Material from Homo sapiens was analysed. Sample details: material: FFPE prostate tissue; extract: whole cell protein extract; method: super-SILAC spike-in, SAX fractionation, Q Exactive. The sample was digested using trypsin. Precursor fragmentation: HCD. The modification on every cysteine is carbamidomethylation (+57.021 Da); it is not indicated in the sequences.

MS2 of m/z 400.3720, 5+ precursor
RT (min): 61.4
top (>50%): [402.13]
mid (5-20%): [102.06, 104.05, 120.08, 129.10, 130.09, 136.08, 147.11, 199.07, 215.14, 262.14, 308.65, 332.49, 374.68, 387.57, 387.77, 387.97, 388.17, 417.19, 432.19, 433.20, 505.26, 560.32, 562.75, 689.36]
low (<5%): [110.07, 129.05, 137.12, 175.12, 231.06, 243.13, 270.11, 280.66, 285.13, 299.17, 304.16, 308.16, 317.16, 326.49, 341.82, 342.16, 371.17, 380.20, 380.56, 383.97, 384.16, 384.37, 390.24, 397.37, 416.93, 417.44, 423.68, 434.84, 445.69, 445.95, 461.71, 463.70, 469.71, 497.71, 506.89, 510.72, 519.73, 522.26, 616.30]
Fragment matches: y1 at 147.11 | y2 at 262.14 | y3 at 390.24 | y4 at 505.26 | y5^2+ at 317.16 | y6^2+ at 374.68 | y7^2+ at 432.19 | y8^2+ at 497.71 | y1-H2O at 129.10 | y1-NH3 at 130.09 | y5-NH3 at 616.30 | y5-H2O^2+ at 308.16 | y5-NH3^2+ at 308.65 | y7-NH3^2+ at 423.68 | b3-CH4SO at 270.11 | p-CH4SO^5+ at 387.57 | Imm-E at 102.06 | Imm-M at 104.05 | Imm-H at 110.07 | Imm-F at 120.08 | p-CH4SO^5+ isotope at 387.77 | p-CH4SO^5+ 2nd isotope at 387.97 | p-CH4SO^5+ 3rd isotope at 388.17
Candidate peptides:
1) M[Oxidation]ADFHKEEMDDQDKDK (moderate)
2) MADFHKEEM[Oxidation]DDQDKDK (very weak)
The doubt is over which residue is modified.
From protein: Thyroid hormone receptor-associated protein 3 (THRAP3, Q9Y2W1); Position in protein: 422-437; Neutral mass: 1996.824 Da